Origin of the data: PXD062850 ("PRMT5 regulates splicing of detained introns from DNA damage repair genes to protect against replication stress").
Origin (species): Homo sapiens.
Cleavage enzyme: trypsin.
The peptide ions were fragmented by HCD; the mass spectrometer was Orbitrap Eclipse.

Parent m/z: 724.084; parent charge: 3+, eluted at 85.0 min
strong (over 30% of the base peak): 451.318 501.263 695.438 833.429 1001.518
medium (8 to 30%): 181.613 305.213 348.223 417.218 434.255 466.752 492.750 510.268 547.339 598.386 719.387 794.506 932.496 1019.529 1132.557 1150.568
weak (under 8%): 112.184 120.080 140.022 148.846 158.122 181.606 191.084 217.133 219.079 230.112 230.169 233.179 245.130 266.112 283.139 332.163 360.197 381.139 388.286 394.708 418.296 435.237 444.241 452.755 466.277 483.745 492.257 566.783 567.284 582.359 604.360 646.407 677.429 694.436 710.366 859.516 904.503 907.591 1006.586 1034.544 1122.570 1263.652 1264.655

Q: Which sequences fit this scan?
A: {"(tmtpro)-ELGDNVSMILVPFK(tmtpro)": 0.99}

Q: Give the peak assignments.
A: 451.318 (y1), 598.386 (y2), 695.438 (y3), 348.223 (y3²⁺), 794.506 (y4), 907.591 (y5), 434.255 (b1), 547.339 (b2), 604.360 (b3), 719.387 (b4), 833.429 (b5), 932.496 (b6), 1019.529 (b7), 1150.568 (b8), 1263.652 (b9), 677.429 (y3-H2O), 1001.518 (b7-H2O), 1132.557 (b8-H2O), 904.503 (a6), 1122.570 (a8), 191.084 (internal SM-CO), 219.079 (internal SM), 245.130 (internal MI), 332.163 (internal SMI), 120.080 (immonium F), 305.213 (cleaved tag), 1264.655 (b9 iso1)

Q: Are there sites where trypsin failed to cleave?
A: Zero missed sites.

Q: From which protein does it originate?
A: CMP-N-acetylneuraminate-beta-galactosamide-alpha-2,3-sialyltransferase 1 (ST3GAL1, Q11201), residues 197 to 210.

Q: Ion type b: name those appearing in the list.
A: b1, b2, b3, b4, b5, b6, b7, b8 and b9.